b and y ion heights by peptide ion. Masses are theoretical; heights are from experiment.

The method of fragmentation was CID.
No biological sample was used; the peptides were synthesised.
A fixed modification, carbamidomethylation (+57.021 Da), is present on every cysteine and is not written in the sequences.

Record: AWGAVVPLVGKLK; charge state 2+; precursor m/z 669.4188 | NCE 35
258.124 90 b2
260.197 20 y2
315.145 130 b3
377.763 10 y7++
386.182 160 b4
427.297 190 y8++
445.313 70 y4
476.831 10 y9++
485.251 240 b5
512.350 50 y10++
539.824 20 b11++
540.861 340 y11++
544.382 40 y5
584.319 210 b6
633.900 120 y12++
657.466 20 y6
754.519 999 y7
794.456 30 b8
853.587 679 y8
893.524 50 b9
952.655 380 y9
1023.693 60 y10
1078.641 20 b11
1080.714 370 y11
1191.725 40 b12

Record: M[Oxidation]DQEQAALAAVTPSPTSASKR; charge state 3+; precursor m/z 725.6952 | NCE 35
263.070 90 b2
373.711 100 y7++
390.246 20 y3
391.128 130 b3
417.227 20 y8++
461.283 20 y4
465.754 330 y9++
516.278 350 y10++
520.171 140 b4
548.315 40 y5
565.812 100 y11++
601.330 230 y12++
636.849 340 y13++
648.229 90 b5
649.363 70 y6
693.391 400 y14++
719.266 30 b6
728.910 10 y15++
746.416 130 y7
764.428 450 y16++
790.304 130 b7
828.457 559 y17++
833.448 70 y8
892.979 739 y18++
903.388 70 b8
930.500 999 y9
957.008 739 y19++
974.425 120 b9
1000.983 10 b20++
1014.521 230 y20++
1031.548 370 y10
1045.462 140 b10
1130.616 80 y11
1144.530 60 b11
1201.654 30 y12
1245.578 30 b12
1272.691 20 y13

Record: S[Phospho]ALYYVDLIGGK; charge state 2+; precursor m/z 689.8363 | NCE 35
204.134 10 y2
239.043 20 b2
261.156 120 y3
352.127 839 b3
374.240 60 y4
487.324 200 y5
514.277 20 y9++
515.190 250 b4
570.819 50 y10++
602.351 340 y6
678.253 140 b5
701.419 420 y7
777.322 50 b6
864.483 909 y8
892.349 20 b7
1027.546 999 y9
1118.517 60 b9
1140.630 50 y10
1175.538 10 b10

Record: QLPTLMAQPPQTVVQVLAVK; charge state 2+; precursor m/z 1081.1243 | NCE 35
430.302 20 y4
529.371 20 y5
553.334 20 b5
657.429 20 y6
684.375 40 b6
739.440 20 y14++
755.412 80 b7
756.498 40 y7
855.566 30 y8
861.503 20 y16++
883.471 250 b8
956.614 20 y9
960.553 200 y18++
980.523 50 b9
1017.095 120 y19++
1181.725 40 y11
1205.635 20 b11
1278.778 999 y12
1306.682 20 b12
1405.751 20 b13
1406.837 130 y13
1477.874 140 y14
1504.819 20 b14
1608.914 60 y15
1721.998 10 y16
1731.946 10 b16
1845.030 20 b17

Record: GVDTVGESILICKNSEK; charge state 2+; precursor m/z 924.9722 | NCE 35
272.124 20 b3
363.187 70 y3
373.172 100 b4
472.240 80 b5
477.230 210 y4
496.266 20 y8++
529.262 30 b6
552.808 20 y9++
596.324 50 y10++
605.325 170 y5
658.304 90 b7
660.845 30 y11++
689.356 320 y12++
738.890 200 y13++
743.882 20 b14++
745.336 50 b8
765.356 999 y6
787.398 20 b15++
789.414 789 y14++
846.927 440 y15++
851.919 30 b16++
858.420 80 b9
878.440 709 y7
896.461 20 y16++
971.504 110 b10
991.524 799 y8
1084.589 110 b11
1104.608 270 y9
1191.640 619 y10
1244.619 30 b12
1320.683 150 y11
1372.714 40 b13
1377.704 879 y12
1476.773 80 y13
1486.757 50 b14
1573.789 40 b15
1577.820 20 y14
1702.832 70 b16

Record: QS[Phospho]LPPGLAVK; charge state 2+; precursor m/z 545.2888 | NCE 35
244.166 10 y5++
246.181 40 y2
292.692 30 y6++
296.064 30 b2
317.218 160 y3
341.218 919 y7++
397.760 20 y8++
409.148 90 b3
430.302 50 y4
481.260 10 y9++
487.324 999 y5
506.201 20 b4
584.377 240 y6
660.275 20 b6
681.429 529 y7
794.513 40 y8
943.465 30 b9
961.512 10 y9

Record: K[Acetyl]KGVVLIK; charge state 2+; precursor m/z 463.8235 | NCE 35
147.113 250 y1
228.152 20 b4++
236.678 10 y4++
260.197 290 y2
277.687 20 b5++
286.213 20 y5++
299.208 360 b2
314.723 20 y6++
334.229 80 b6++
356.229 40 b3
373.281 699 y3
378.771 579 y7++
390.771 50 b7++
455.298 440 b4
472.349 260 y4
554.366 280 b5
571.418 70 y5
628.439 879 y6
667.450 799 b6
756.534 250 y7
780.534 999 b7

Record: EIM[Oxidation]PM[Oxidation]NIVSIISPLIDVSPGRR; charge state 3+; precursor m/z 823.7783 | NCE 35
336.201 20 y6++
390.169 20 b3
393.714 10 y7++
555.325 40 y10++
598.841 40 y11++
634.258 20 b5
655.383 50 y12++
671.395 20 y6
711.925 30 y13++
748.300 50 b6
755.441 100 y14++
786.422 40 y7
804.975 420 y15++
861.384 50 b7
899.506 10 y8
918.539 50 y17++
960.453 10 b8
992.056 20 y18++
1012.590 30 y9
1040.583 999 y19++
1047.485 20 b9
1109.643 10 y10
1114.100 60 y20++
1148.108 10 b21++
1170.643 10 y21++

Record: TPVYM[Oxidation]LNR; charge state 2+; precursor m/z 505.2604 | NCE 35
175.119 20 y1
199.108 90 b2
289.162 80 y2
298.176 250 b3
356.676 50 y5++
402.246 140 y3
406.210 290 y6++
454.737 999 y7++
461.239 110 b4
549.281 330 y4
608.275 40 b5
712.345 849 y5
721.359 40 b6
811.413 460 y6
835.402 30 b7
908.466 40 y7

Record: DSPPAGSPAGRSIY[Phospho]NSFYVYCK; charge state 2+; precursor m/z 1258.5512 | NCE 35
470.207 350 y3
497.241 20 b11++
569.275 180 y4
612.262 30 b7
709.315 10 b8
732.339 220 y5
762.317 10 y11++
775.835 10 b15++
780.352 20 b9
837.374 20 b10
840.368 10 y12++
868.879 10 y13++
879.407 110 y6
892.886 10 b17++
904.397 30 y14++
952.924 220 y15++
966.439 210 y7
974.417 40 b18++
993.475 80 b11
996.440 40 y16++
1023.951 30 b19++
1024.950 210 y17++
1060.469 130 y18++
1080.482 80 y8
1105.483 40 b20++
1108.995 639 y19++
1157.522 430 y20++
1185.499 20 b21++
1201.038 999 y21++
1323.512 100 y9
1436.596 90 y10
1523.628 80 y11
1550.664 50 b15
1637.696 20 b16
1679.729 10 y12
1736.750 50 y13
1784.764 40 b17
1807.787 30 y14
1904.840 90 y15
1947.827 70 b18

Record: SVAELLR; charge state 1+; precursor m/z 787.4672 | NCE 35
258.145 80 b3
288.203 60 y2
387.187 300 b4
401.287 999 y3
500.271 340 b5
530.330 130 y4
601.367 130 y5
613.356 110 b6
700.435 50 y6